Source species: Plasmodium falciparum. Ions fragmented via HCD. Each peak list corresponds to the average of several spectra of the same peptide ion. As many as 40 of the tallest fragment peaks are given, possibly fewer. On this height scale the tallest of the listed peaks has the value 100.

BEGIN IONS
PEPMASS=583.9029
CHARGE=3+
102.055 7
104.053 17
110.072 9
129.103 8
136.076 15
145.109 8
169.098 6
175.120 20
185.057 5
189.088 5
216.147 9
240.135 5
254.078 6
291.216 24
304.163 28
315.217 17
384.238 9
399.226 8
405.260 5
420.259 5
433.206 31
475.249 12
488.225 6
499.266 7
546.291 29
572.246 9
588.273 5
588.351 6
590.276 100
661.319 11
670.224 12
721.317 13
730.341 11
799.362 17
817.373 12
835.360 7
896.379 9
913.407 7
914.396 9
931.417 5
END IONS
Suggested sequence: (+144.10)-AVC(+57.02)DMNSS(+79.97)DIEER
Probability correct: 0.90
Could also be: (+144.10)-AVC(+57.02)DMNS(+79.97)SDIEER (0.10)
The doubt is over which residue is modified.
PTMs: an iTRAQ 4-plex tag on the N-terminus, carbamidomethylation on C3 and phosphorylation on S8
Elemental formula: C62[13C]3H109N19[15N]O30PS2
Bond coverage: 11 of 12
Stretches of unproven order: S7-S8
What each peak is (top candidate): b4 590.276, y3 433.206, y4 546.291, y2 304.163, y1 175.120, imm M 104.053, b2 315.217, b5 721.317, b3 475.249, y6-98 730.341, y5 661.319, b1 216.147, whole tag 145.109, b6 835.360, imm E 102.055, y8-98 931.417